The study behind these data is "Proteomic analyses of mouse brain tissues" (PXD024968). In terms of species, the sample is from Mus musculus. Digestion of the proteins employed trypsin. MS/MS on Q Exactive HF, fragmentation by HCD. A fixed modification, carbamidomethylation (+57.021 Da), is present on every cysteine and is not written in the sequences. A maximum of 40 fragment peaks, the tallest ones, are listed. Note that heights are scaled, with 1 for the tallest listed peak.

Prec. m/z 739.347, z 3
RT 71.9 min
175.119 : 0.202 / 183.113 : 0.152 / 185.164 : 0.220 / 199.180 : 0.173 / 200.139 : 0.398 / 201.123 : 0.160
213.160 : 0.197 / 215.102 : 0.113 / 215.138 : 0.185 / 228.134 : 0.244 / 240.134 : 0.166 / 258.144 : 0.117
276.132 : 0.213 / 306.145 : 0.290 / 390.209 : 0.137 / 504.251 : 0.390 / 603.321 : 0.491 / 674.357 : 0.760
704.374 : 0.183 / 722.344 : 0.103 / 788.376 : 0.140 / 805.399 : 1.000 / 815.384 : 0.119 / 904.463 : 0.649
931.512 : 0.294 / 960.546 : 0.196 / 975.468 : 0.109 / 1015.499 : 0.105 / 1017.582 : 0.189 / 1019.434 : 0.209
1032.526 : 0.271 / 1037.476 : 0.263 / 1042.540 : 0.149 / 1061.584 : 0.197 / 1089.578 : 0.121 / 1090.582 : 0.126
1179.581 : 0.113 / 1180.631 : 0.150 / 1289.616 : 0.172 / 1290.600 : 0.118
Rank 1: NLTEGEEYTFQVMAVNSAGR
Posterior probability: 99%
Next best: none
Molecular formula: C94H146N26O34S; Intensity explained: 56%; Backbone bonds with an ion: 9 of 19; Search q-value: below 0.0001; From protein: Titin (Ttn, A2ASS6); Protein's organism: Mus musculus; Neutral mass: 2215.019 Da; Order taken from the database: N1-L2, T3-F10, S17-G19
Annotation:
805.40,y8
674.36,y7
904.46,y9
603.32,y6
200.14,a2
504.25,y5
1032.53,y10
228.13,b2
276.13,int. FQ
1019.43,b9-H2O
175.12,y1
215.14,int. LT
788.38,y8-NH3
390.21,y4
1015.50,y10-NH3